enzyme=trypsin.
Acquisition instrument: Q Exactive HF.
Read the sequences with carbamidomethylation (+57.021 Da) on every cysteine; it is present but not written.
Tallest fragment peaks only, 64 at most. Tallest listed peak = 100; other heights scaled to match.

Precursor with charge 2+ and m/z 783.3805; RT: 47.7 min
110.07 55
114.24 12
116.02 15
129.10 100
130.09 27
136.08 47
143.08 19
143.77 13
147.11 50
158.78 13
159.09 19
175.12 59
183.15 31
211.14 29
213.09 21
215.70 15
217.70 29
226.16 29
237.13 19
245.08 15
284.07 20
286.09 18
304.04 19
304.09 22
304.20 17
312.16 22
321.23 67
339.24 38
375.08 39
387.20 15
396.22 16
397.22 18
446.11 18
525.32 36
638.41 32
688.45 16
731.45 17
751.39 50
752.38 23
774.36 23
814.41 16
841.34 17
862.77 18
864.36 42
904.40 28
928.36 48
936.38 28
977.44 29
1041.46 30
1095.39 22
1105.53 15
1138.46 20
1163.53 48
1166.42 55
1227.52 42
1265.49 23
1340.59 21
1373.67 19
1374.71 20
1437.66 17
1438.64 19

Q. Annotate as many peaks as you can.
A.
- y1, 175.12
- y7, 841.34
- y8, 928.36
- y9, 1041.46
- y10, 1227.52
- y11, 1340.59
- y12, 1437.66
- b2, 226.16
- b3, 339.24
- b4, 525.32
- b5, 638.41
- y8-CH4SO, 864.36
- y9-CH4SO, 977.44
- y10-CH4SO, 1163.53
- b3-H2O, 321.23
- prec-CH4SO²⁺, 751.39
- prec-H2O²⁺, 774.36
- internal PIW, 397.22
- Imm-W, 159.09

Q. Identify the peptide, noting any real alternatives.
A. KPIWLSQM(ox)SCSGR 0.99

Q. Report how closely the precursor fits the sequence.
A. m/z calculated: 783.3818. Resulting error: -1.6 ppm.